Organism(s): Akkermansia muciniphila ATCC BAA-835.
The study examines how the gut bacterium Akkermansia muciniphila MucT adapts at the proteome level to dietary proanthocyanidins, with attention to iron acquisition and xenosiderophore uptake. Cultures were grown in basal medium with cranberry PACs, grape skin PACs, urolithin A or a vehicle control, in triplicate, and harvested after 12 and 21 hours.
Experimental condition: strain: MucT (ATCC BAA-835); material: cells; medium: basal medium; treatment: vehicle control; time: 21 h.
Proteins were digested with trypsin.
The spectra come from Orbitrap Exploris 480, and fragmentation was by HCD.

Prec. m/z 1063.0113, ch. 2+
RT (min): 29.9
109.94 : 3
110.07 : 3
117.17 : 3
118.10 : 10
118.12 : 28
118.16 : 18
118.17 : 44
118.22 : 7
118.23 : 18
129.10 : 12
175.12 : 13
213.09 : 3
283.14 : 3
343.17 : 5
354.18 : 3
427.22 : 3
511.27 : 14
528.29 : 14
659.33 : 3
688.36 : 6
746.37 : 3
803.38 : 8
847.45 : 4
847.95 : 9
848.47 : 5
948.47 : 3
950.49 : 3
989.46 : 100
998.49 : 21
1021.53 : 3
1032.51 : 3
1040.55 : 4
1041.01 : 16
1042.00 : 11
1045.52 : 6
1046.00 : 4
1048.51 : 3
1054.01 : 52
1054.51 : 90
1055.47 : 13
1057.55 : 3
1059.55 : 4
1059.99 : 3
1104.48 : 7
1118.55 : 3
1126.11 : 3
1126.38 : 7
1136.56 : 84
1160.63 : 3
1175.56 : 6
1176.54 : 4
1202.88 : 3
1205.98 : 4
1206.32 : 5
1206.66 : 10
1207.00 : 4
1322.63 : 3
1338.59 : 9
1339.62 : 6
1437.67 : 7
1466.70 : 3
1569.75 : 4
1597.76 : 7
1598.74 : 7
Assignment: ETLTSRVYADWGSMPANAR, very strong, 99%
Molecular formula: C91H141N27O30S; Explained intensity: 61%; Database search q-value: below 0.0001; Protein's organism: Akkermansia muciniphila; Neutral mass: 2124.008 Da; Stretches of unproven order: T2-R6, P15-A18
Peak assignments: 989.46: y9, 1054.51: precursor-NH3 2+, 1136.56: b10, 1054.01: precursor-H2O 2+, 998.49: y18 2+, 528.29: y5, 511.27: b9 2+, 175.12: y1, 1338.59: y12, 803.38: y8, 1597.76: b14, 1104.48: y10, 1437.67: y13, 688.36: b6, 343.17: y3-NH3, 1118.55: b10-H2O, 1466.70: b13, 354.18: internal PANA, 213.09: b2-H2O, 1021.53: b9, 283.14: internal PAN, 746.37: y7, 659.33: y6, 950.49: b8, 427.22: b4-H2O, 1322.63: b11